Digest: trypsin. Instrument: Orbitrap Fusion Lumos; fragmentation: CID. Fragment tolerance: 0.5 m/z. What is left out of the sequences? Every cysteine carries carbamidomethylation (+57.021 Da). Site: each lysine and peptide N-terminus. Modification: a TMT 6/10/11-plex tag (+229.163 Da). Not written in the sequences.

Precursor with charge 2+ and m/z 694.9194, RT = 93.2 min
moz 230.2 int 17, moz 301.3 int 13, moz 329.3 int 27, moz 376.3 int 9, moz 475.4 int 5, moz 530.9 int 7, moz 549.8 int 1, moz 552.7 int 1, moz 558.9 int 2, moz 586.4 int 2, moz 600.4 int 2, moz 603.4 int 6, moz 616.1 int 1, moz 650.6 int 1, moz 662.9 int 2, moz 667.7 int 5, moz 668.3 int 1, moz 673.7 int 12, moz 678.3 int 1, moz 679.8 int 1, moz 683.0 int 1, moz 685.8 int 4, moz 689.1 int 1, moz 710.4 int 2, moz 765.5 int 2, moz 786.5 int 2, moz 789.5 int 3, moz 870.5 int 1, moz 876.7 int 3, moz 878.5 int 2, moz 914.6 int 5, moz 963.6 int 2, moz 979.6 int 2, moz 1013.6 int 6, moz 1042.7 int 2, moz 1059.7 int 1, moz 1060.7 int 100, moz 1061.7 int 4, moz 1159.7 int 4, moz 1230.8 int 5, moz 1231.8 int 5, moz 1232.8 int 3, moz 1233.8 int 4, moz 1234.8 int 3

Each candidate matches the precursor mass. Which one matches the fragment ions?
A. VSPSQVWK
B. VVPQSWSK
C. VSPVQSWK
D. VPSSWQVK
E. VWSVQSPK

The answer is VPSSWQVK, option D. The b and y ion matches total 8 for A, 5 for B, 6 for C, 13 for D and 5 for E.

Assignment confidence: secure, 99%
Ions assigned: 376.3 y1, 475.4 y2, 603.4 y3, 789.5 y4, 876.7 y5, 963.6 y6, 1060.7 y7, 530.9 y7^2, 329.3 b1, 600.4 b4, 786.5 b5, 914.6 b6, 1013.6 b7, 301.3 a1, 1061.7 y7 M+1